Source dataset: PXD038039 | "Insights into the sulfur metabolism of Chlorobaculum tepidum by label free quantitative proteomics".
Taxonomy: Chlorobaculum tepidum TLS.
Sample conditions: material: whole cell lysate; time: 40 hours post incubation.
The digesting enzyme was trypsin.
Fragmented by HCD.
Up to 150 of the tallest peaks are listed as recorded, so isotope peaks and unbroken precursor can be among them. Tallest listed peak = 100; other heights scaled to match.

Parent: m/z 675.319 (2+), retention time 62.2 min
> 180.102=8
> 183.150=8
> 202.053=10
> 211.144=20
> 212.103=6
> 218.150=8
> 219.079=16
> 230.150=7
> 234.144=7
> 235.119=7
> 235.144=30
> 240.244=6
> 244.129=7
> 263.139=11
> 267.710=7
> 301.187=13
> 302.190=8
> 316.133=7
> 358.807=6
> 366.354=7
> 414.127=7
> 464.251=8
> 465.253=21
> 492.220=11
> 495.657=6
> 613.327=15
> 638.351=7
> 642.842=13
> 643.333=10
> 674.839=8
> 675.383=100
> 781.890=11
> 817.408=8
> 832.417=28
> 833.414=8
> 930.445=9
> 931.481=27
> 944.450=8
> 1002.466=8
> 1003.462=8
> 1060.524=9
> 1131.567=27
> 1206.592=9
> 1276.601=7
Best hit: AM[Oxidation]AEVSNEDIVR (prob. 0.90)
Monoisotopic mass: 1348.6293 Da
Bonds covered: 4 of 11
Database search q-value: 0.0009
Taxon: Chlorobaculum tepidum
Neutral mass: 1348.623 Da
Matched peaks:
ion	m/z
b2	219.08
y5-18	613.33
y7	832.42
y7 M+1	833.41
y8	931.48
y9	1060.52
y10	1131.57